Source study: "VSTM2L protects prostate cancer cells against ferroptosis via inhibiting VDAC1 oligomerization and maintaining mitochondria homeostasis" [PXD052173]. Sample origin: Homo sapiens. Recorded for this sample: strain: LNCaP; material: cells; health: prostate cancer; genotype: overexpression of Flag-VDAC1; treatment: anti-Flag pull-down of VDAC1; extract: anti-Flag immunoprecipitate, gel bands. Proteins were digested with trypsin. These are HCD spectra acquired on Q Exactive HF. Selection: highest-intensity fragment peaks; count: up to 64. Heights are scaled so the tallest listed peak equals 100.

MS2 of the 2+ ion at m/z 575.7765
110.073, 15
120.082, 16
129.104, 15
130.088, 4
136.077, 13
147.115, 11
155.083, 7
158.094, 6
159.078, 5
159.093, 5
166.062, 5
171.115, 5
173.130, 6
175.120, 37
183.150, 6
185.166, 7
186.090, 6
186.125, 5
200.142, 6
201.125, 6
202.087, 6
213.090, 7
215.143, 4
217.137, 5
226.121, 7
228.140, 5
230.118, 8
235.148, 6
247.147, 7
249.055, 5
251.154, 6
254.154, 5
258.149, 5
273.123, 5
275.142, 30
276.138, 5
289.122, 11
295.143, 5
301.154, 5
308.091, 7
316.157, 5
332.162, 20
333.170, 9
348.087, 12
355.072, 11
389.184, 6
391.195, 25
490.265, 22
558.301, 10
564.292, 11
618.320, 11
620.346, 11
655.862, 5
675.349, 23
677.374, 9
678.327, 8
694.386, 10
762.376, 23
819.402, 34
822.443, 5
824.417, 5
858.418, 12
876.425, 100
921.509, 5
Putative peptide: (fo)-FVGGSGQVSER
Confidence in the match: good
Elemental formula: C48H75N15O18 | Theoretical neutral mass: 1149.5415 Da | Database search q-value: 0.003 | Measured neutral mass: 1149.538 Da | Stretches of unproven order: F1-V2, S9-E10
Explained peaks: 120.082 (imm(F)) | 158.094 (y1-NH3) | 175.120 (y1) | 186.090 (internal GQ) | 247.147 (a2) | 273.123 (internal SGQ) | 275.142 (b2) | 301.154 (y5-NH3(2+)) | 332.162 (b3) | 389.184 (b4) | 391.195 (y3) | 490.265 (y4) | 618.320 (y5) | 675.349 (y6) | 762.376 (y7) | 819.402 (y8) | 858.418 (y9-H2O) | 876.425 (y9)